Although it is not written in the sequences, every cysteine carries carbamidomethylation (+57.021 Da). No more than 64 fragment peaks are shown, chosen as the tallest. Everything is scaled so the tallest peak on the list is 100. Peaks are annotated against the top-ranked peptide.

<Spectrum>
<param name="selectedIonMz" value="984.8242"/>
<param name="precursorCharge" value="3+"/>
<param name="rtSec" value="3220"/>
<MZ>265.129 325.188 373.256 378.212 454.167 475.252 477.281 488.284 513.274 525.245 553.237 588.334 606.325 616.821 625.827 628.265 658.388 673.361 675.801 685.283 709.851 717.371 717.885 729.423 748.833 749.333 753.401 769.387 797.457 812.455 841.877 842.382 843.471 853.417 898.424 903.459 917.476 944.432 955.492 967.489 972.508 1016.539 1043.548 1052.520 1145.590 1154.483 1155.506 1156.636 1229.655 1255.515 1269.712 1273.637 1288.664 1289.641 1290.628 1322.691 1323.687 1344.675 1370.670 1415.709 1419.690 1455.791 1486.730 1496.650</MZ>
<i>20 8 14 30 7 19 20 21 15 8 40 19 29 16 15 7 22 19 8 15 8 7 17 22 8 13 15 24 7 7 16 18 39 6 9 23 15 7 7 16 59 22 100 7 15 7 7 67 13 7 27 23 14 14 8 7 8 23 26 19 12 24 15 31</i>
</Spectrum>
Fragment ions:
ion	m/z
y3	373.256
y4	488.284
y6	658.388
y7	729.423
y8	843.471
y9	972.508
y10	1043.548
y11	1156.636
y12	1269.712
y13	1455.791
b5	454.167
b6	553.237
b11	1154.483
b12	1255.515
b12++	628.265
b14	1496.650
b14++	748.833
b15++	841.877
b16++	898.424
y9-NH3	955.492
y10-H2O++	513.274
b13-H2O++	675.801
b14++ iso1	749.333
b15++ iso1	842.382
Putative peptide: DGHSGVPLCCATLQWLLAENAAVDVVR selected as M+1 (90%)
Modified residues: only the fixed ones | Chemical formula: C127H203N37O40S2 | Monoisotopic mass: 2950.4429 Da | Matched intensity: 49% | From protein: Fanconi anemia core complex-associated protein 100 (FAAP100, Q0VG06) | Organism: Homo sapiens | Order not fixed by the main ion series: D1-G5, P7-A11, L13-Q14, A22-V23, V25-R27

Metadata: Sample species: Homo sapiens. Sample conditions: run type: fraction series; strain: Hep3B; material: cells; health: hepatocellular carcinoma; method: Q Exactive, data-dependent LC-MS/MS; fraction: fraction 15. The technique used to fragment the peptides was HCD.